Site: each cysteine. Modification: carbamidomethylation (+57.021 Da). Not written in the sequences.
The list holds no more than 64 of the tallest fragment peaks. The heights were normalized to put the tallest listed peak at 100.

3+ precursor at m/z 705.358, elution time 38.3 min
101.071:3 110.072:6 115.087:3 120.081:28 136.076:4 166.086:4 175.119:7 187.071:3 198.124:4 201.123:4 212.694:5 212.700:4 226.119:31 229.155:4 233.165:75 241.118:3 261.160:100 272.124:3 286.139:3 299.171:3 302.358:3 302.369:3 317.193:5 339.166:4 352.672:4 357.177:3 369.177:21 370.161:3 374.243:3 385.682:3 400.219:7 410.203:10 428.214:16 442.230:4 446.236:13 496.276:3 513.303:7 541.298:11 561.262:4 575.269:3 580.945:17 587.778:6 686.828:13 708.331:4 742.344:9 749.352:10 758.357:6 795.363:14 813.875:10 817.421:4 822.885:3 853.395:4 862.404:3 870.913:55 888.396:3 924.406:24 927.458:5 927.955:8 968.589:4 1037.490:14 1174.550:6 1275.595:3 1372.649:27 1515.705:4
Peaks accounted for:
y1 175.119
y3 317.193
y4 446.236
y5 561.262
y6 708.331
y7 795.363
y8 924.406
y9 1037.490
y10 1174.550
y10++ 587.778
y11 1275.595
y12 1372.649
y12++ 686.828
y13 1515.705
y13++ 758.357
y15++ 870.913
y15+++ 580.945
y16++ 927.458
b2 261.160
b3 374.243
y13-H2O++ 749.352
y14-NH3++ 813.875
y15-NH3++ 862.404
a2 233.165
int(PQ-CO) 198.124
int(PQ) 226.119
int(E(me)P) 241.118
int(QE(me)) 272.124
int(PQE(me)) 369.177
imm(Q) 101.071
imm(H) 110.072
imm(F) 120.081
y16++ isotope 927.955
Leading candidate: LFIPQE(me)PTHIESFDEAAR
Estimated probability: 90%
Formula: C96H144N24O30 | Calculated mass: 2113.0480 Da | Cleavages seen: 14 of 17 | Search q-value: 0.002 | Order not shown by the fragments: L1-F2, P4-Q5

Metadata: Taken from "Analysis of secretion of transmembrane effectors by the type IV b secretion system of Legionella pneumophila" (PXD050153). This sample is of Legionella pneumophila origin. Enzyme: trypsin. Mass spectrometer: Q Exactive. Fragmentation method: HCD.